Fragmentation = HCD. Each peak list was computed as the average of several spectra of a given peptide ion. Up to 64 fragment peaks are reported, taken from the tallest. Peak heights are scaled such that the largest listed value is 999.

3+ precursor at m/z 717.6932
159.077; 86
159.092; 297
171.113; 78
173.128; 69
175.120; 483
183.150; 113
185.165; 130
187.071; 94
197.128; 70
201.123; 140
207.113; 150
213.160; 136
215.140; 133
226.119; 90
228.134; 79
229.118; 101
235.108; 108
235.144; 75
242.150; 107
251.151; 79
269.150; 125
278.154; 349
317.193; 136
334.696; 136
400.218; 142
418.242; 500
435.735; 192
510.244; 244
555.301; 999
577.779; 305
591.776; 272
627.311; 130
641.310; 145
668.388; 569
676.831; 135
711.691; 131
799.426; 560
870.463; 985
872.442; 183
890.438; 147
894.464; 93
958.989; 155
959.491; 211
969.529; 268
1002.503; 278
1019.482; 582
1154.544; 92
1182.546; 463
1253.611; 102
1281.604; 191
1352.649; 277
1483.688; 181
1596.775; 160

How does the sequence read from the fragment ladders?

The precursor m/z of 717.6932 at charge 3+ translates to a neutral mass of 2150.058 Da.

y ladder as read from the C-terminus, with water plus a proton (19.018) as the base:
y1 175.120: +156.102 = R
y3 317.193: +142.073 = a mass that would fit A + A
y4 418.242: +101.049 = T
y5 555.301: +137.059 = H
y6 668.388: +113.087 = L/I
y7 799.426: +131.038 = M
y8 870.463: +71.037 = A
y9 969.529: +99.066 = V
Gap from the last y ion to MH+: 1181.54 = an open gap

Take a proton (1.007) as the start and read the b series from the N-terminus:
b2 235.108: +234.101 = a gap, perhaps A + Y, or F + S, or H + P
b? 890.438: +655.330 = an open gap
b? 1019.482: +129.044 = E
b? 1182.546: +163.064 = Y
b? 1281.604: +99.058 = V
b? 1352.649: +71.045 = A
b? 1483.688: +131.039 = M
b? 1596.775: +113.087 = L/I

Combined: (234.101 Da)(655.330 Da)EYVAMLHT(142.073 Da)R. These steps give only the mass of each gap. Any L could be I.

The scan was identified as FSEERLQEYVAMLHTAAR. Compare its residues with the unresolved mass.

234.101 Da is FS, whose residues add up to 234.100.
655.330 Da is EERLQ, whose residues add up to 655.329.
142.073 Da is AA, whose residues add up to 142.074.
Its calculated mass is 2150.058 Da, and the precursor gives 2150.058.

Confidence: 99%
What each peak is: 175.120 = y(1)+, 317.193 = y(3)+, 418.242 = y(4)+, 555.301 = y(5)+, 278.154 = y(5)++, 668.388 = y(6)+, 334.696 = y(6)++, 799.426 = y(7)+, 400.218 = y(7)++, 870.463 = y(8)+, 435.735 = y(8)++, 969.529 = y(9)+, 894.464 = y(15)++, 958.989 = y(16)++, 1002.503 = y(17)++, 235.108 = b(2)+, 890.438 = b(7)+, 1019.482 = b(8)+, 510.244 = b(8)++, 1182.546 = b(9)+, 591.776 = b(9)++, 1281.604 = b(10)+, 641.310 = b(10)++, 1352.649 = b(11)+, 676.831 = b(11)++, 1483.688 = b(12)+, 1596.775 = b(13)+, 269.150 = y(5)-H2O++, 207.113 = a(2)+, 1154.544 = a(9)+, 1253.611 = a(10)+, 711.691 = precursor-H2O+++, 171.113 = internal VA, 242.150 = internal LQ, 251.151 = internal LH, 959.491 = y(16)++ iso1